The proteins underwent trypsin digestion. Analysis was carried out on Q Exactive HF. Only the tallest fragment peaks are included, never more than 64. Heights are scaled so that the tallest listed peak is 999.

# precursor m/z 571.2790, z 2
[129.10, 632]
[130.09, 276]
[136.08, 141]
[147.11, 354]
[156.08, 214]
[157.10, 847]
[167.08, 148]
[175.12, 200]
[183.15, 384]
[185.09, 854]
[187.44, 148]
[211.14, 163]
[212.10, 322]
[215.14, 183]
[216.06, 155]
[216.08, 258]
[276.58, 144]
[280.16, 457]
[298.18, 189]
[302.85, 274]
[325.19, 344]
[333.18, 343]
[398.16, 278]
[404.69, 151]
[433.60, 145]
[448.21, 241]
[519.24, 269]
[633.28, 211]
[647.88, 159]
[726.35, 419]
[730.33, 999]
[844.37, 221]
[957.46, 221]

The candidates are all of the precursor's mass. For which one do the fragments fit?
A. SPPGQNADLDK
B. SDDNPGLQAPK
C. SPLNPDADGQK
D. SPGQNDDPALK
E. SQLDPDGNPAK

Answer: C (SPLNPDADGQK). The b and y ion matches total 3 for A, 1 for B, 7 for C, 3 for D and 1 for E.

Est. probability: 0.99
Identified fragments: 730.33 [y7]; 185.09 [b2]; 157.10 [a2]; 129.10 [y1-H2O]; 280.16 [b3-H2O]; 183.15 [int. PL-CO]; 147.11 [y1]; 325.19 [int. PLN]; 212.10 [int. NP]; 398.16 [int. NPDA]; 130.09 [y1-NH3]; 519.24 [y10-NH3++]; 844.37 [y8]; 957.46 [y9]; 633.28 [y6]; 298.18 [b3]; 211.14 [int. PL]; 167.08 [b2-H2O]